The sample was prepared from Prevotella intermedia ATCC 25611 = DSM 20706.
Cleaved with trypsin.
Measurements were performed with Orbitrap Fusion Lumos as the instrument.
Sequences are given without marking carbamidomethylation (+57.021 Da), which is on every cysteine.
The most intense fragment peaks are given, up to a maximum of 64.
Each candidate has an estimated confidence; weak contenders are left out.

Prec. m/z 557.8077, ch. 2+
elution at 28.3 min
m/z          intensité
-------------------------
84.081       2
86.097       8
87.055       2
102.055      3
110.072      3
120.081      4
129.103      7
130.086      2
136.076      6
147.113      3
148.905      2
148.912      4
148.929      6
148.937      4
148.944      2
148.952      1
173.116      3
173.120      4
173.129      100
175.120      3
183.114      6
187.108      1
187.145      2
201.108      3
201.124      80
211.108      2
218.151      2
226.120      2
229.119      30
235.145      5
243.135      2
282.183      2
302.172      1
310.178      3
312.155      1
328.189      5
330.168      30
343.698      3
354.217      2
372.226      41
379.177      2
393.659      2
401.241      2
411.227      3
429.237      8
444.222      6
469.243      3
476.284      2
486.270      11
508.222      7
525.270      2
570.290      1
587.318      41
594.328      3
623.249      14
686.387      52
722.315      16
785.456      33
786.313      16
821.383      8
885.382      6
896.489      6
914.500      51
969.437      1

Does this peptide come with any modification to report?
No reportable modification.

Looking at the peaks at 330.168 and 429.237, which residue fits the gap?
For a gap of 99.069, the match is valine (V), with residue mass 99.068.

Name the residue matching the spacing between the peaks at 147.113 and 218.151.
The peaks are 71.038 apart, matching alanine (A) with residue mass 71.037.

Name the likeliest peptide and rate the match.
SIEVVTNPGAK
Probability: 99%
Next best: none

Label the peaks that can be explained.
[(84.081, "Imm-K-NH3"), (86.097, "Imm-L/I"), (87.055, "Imm-N"), (102.055, "Imm-E"), (129.103, "y1-H2O"), (130.086, "y1-NH3"), (147.113, "y1"), (173.129, "a2"), (183.114, "b2-H2O"), (201.124, "b2"), (211.108, "int EV-H2O"), (218.151, "y2"), (226.120, "int PGA"), (229.119, "int EV"), (243.135, "int IE"), (302.172, "a3"), (310.178, "int EVV-H2O"), (312.155, "b3-H2O"), (328.189, "int EVV"), (330.168, "b3"), (343.698, "y7++"), (354.217, "y4-H2O"), (372.226, "y4"), (401.241, "a4"), (411.227, "b4-H2O"), (429.237, "b4"), (469.243, "y5-NH3"), (486.270, "y5"), (570.290, "y6-NH3"), (587.318, "y6"), (686.387, "y7"), (785.456, "y8"), (896.489, "y9-H2O"), (914.500, "y9")]

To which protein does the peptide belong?
TonB-dependent receptor (CTM58_07905, A0A2M8TVP5), residues 206 to 216; the same sequence is also encoded elsewhere (other genes: 13).

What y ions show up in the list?
y1, y2, y4, y5, y6, y7, y8 and y9.

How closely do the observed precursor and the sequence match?
Theoretical m/z 557.8088; mass error -1.9 ppm.

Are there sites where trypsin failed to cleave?
No site was missed.